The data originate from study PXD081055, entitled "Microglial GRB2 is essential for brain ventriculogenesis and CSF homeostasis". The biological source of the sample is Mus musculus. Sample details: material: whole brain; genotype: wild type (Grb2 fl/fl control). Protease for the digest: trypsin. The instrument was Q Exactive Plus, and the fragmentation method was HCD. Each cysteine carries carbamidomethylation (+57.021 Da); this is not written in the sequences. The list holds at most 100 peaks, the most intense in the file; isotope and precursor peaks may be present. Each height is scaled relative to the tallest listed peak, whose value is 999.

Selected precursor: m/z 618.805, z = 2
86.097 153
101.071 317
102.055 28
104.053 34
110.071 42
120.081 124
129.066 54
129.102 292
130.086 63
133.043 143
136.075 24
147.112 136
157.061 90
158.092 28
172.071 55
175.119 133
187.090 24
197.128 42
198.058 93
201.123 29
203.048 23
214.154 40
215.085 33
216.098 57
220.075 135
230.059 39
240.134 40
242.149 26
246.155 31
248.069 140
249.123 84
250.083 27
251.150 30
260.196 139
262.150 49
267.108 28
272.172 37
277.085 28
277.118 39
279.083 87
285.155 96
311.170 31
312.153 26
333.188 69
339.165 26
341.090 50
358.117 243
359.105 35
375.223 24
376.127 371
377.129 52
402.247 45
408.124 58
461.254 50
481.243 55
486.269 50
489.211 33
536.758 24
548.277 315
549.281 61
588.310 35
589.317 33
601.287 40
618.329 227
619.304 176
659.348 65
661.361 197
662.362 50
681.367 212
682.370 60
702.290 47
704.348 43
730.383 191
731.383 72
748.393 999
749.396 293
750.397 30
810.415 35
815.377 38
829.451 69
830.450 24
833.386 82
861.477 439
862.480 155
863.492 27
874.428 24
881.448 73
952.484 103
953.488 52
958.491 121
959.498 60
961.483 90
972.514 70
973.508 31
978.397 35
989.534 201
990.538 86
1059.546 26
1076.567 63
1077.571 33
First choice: CSQISLSQSAR
Estimated confidence: 99%
PTMs: only the fixed ones | Molecular formula: C48H85N17O19S | Monoisotopic mass: 1235.5928 Da | Source protein: Exopolyphosphatase PRUNE1 (Prune1, Q8BIW1) | Location: 438-448 | Measured neutral mass: 1235.595 Da
Fragment annotation: [(86.097, "imm(L/I)"), (101.071, "imm(Q)"), (133.043, "a1"), (158.092, "y1-NH3"), (175.119, "y1"), (201.123, "internal-IS"), (214.154, "internal-QI-CO"), (216.098, "internal-SQ"), (220.075, "a2"), (230.059, "b2-H2O"), (242.149, "internal-QI"), (246.155, "y2"), (248.069, "b2"), (333.188, "y3"), (358.117, "b3-H2O"), (376.127, "b3"), (377.129, "b3 13C"), (486.269, "y9-H2O^2"), (489.211, "b4"), (548.277, "y5"), (549.281, "y5 13C"), (661.361, "y6"), (662.362, "y6 13C"), (730.383, "y7-H2O"), (731.383, "y7-H2O 13C"), (748.393, "y7"), (749.396, "y7 13C"), (750.397, "y7 13C2"), (861.477, "y8"), (862.480, "y8 13C"), (972.514, "y9-NH3"), (989.534, "y9"), (990.538, "y9 13C"), (1059.546, "y10-NH3"), (1076.567, "y10"), (1077.571, "y10 13C")]